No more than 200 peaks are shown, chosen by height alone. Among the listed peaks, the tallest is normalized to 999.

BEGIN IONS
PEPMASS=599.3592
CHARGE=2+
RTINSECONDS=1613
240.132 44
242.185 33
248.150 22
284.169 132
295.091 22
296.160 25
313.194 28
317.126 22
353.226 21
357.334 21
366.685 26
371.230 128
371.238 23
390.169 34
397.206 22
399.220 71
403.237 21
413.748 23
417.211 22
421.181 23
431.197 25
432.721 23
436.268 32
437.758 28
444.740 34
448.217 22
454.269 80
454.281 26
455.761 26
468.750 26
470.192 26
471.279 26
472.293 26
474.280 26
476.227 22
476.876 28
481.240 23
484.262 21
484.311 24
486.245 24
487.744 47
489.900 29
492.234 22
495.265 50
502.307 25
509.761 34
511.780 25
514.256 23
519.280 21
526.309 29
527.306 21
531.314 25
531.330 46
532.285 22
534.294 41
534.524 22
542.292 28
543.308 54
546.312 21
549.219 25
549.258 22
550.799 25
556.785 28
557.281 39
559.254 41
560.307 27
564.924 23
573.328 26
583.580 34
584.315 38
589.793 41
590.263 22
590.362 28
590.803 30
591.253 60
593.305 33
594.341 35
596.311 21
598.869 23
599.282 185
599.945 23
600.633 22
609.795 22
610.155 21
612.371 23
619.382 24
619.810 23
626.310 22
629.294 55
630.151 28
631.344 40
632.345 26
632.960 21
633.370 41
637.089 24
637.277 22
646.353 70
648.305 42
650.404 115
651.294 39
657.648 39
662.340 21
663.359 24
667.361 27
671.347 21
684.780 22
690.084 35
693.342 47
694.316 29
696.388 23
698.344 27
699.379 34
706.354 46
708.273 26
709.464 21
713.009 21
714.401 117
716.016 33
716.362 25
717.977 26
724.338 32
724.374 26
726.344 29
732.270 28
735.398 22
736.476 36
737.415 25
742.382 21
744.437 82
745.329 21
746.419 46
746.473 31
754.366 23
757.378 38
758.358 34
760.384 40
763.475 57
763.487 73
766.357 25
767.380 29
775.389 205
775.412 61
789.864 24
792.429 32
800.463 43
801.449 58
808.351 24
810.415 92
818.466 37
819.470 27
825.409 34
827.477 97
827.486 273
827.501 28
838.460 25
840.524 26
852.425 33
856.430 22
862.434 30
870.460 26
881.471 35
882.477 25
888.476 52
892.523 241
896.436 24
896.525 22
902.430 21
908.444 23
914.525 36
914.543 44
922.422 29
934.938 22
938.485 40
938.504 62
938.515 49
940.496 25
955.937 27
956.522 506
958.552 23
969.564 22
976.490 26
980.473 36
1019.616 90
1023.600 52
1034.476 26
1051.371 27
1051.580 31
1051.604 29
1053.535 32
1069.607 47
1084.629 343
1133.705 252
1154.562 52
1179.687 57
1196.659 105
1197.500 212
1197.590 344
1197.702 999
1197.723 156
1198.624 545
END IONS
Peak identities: y2 (284.169) | y4 (454.269) | y6 (714.401) | y7 (827.477) | y8 (956.522) | y9 (1084.629) | b2 (242.185) | b3 (371.230) | b4 (484.311) | b5 (631.344) | b6 (744.437) | b7 (801.449) | b8 (914.543) | b9 (1051.604) | b9++ (526.309) | y4-H2O (436.268) | y7-CH4SO (763.487) | y8-CH4SO (892.523) | y8-H2O (938.515) | y9-NH3++ (534.294) | b8-H2O (896.525) | a9 (1023.600) | precursor (1197.702) | internal EIM(ox) (390.169) | b5 isotope (632.345)
Top candidate: LKEIM(ox)IGIHK, probability 0.99
Modified residues: oxidation on M5
Chemical formula: C54H96N14O14S
Calculated monoisotopic mass: 1196.6951 Da
Explained intensity: 31%
Bonds covered: 9 of 9
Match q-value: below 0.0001
Neutral mass: 1196.704 Da
Residues whose order the peaks leave open: none

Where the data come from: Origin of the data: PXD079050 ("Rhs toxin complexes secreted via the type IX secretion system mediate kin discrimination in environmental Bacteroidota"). The sample is from Chryseobacterium nematophagum. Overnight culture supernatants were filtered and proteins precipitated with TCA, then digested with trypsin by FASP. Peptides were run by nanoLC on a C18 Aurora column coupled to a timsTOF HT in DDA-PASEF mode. Sample conditions: material: culture supernatant (secreted proteins); time: overnight culture; extract: TCA precipitation. The protease here was trypsin. The instrument in this experiment was timsTOF HT.